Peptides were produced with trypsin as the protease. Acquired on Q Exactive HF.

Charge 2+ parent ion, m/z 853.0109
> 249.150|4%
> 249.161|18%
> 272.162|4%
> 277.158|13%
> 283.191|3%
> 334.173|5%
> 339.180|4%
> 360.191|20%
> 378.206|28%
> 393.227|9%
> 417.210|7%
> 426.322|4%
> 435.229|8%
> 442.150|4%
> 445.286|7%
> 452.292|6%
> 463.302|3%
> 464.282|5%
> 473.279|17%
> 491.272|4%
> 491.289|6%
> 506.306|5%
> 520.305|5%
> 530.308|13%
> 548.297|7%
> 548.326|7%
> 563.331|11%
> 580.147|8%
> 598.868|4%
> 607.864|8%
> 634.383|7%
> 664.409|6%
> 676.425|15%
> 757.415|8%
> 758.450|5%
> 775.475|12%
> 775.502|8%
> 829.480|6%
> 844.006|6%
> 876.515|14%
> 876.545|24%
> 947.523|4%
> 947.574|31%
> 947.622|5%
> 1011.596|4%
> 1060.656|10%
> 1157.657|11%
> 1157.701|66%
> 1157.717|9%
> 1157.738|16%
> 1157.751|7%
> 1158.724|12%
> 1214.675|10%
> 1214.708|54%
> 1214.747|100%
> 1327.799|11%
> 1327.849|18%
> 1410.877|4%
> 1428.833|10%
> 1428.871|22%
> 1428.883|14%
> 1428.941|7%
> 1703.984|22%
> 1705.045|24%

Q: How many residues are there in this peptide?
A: Residues: 16.

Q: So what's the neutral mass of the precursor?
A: Multiplying (m/z − 1.00728) by 2 gives a neutral mass of 1704.007 Da.

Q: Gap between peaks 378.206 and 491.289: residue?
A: The distance between the peaks is 113.083, which fits the residue mass of leucine or isoleucine (L/I), 113.084.

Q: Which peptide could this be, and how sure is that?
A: YITLGPIATVLGLAFR - 99%

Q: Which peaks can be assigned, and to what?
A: 1157.701 y11, 1214.708 y12, 947.574 y9, 378.206 b3, 876.545 y8, 1428.871 y14, 360.191 b3-H2O, 249.161 a2, 473.279 b4-H2O, 676.425 y6, 277.158 b2, 775.475 y7, 563.331 y5, 1327.799 y13, 1060.656 y10, 393.227 y3, 607.864 y12^2+, 491.289 b4, 844.006 parent-H2O^2+, 829.480 b8, 664.409 y13^2+, 506.306 y4, 758.450 b7, 272.162 int(TLG), 598.868 y12-H2O^2+, 1011.596 b10-H2O

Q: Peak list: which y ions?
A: y3, y4, y5, y6, y7, y8, y9, y10, y11, y12, y13 and y14.

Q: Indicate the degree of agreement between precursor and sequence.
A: Calc. m/z 853.0060, error +5.8 ppm.